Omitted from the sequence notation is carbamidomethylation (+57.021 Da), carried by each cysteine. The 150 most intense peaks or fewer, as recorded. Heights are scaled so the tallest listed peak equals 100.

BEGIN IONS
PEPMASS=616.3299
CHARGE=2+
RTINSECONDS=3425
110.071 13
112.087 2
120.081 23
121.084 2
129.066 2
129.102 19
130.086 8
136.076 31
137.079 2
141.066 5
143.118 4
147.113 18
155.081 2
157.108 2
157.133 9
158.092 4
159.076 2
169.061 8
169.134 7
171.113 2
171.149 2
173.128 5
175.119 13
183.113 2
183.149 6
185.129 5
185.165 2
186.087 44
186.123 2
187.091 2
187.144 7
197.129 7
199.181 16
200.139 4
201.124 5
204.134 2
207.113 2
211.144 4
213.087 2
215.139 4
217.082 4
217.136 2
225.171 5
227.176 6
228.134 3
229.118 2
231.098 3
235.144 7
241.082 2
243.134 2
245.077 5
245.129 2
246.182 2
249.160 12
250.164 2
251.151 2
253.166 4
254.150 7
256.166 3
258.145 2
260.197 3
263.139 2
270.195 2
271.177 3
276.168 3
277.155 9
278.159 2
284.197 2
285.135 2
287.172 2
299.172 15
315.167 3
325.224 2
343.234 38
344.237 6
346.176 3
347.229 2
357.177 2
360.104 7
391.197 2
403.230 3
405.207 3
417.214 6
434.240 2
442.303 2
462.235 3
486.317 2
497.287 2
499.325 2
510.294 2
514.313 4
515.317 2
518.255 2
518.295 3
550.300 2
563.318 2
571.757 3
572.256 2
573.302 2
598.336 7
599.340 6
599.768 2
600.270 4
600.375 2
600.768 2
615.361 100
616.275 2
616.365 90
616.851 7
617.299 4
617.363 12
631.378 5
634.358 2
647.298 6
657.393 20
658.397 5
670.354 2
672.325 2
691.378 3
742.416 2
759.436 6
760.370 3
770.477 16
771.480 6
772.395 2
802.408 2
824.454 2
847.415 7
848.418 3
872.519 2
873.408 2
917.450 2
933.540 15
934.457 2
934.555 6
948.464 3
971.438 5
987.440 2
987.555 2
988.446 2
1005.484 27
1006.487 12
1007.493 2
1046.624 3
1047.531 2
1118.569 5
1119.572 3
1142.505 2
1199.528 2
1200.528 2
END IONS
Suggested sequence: ILGTSIEDIDR
Match confidence: 90%
Chemical formula: C52H90N14O20 | Calculated mass: 1230.6456 Da | Intensity explained: 12% | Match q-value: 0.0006 | Neutral mass: 1230.645 Da
Ions assigned: 112.087 is imm R-NH3; 157.108 is y1-H2O+; 158.092 is y1-NH3+; 175.119 is y1+; 199.181 is a2+; 227.176 is b2+; 284.197 is b3+; 403.230 is y3+; 518.255 is y4+; 647.298 is y5+; 847.415 is y7+; 848.418 is y7+ M+1; 948.464 is y8+; 1005.484 is y9+; 1006.487 is y9+ M+1; 1007.493 is y9+ M+2; 1118.569 is y10+; 1119.572 is y10+ M+1

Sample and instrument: Digestion enzyme: trypsin. Tandem mass spectra were obtained on Orbitrap Exploris 480 by means of HCD fragmentation.